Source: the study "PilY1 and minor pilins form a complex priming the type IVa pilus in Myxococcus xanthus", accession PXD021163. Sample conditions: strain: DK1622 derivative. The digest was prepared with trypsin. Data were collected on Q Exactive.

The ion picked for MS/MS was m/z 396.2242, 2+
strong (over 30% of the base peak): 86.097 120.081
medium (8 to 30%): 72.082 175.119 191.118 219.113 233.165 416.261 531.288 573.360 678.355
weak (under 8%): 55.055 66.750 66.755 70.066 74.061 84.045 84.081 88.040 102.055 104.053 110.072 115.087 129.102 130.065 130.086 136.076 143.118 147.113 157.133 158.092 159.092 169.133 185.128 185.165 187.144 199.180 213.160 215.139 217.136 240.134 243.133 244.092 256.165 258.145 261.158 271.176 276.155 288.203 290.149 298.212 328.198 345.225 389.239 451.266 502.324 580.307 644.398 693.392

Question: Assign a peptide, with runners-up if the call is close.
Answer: LFDAGIR
Confidence: 0.99

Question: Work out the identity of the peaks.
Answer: 120.081 -> imm F | 86.097 -> imm L/I | 531.288 -> y5 | 233.165 -> a2 | 416.261 -> y4 | 175.119 -> y1 | 678.355 -> y6 | 261.158 -> b2 | 345.225 -> y3 | 158.092 -> y1-NH3 | 244.092 -> internal-DAG | 288.203 -> y2 | 328.198 -> y3-NH3 | 88.040 -> imm D | 271.176 -> y2-NH3
Probably co-isolated: FAALIEK, charge 2, m/z 396.24; its peaks: 147.113 -> y1 | 219.113 -> b2 | 276.155 -> y2 | 290.149 -> b3 | 389.239 -> y3 | 502.324 -> y4 | 573.360 -> y5 | 644.398 -> y6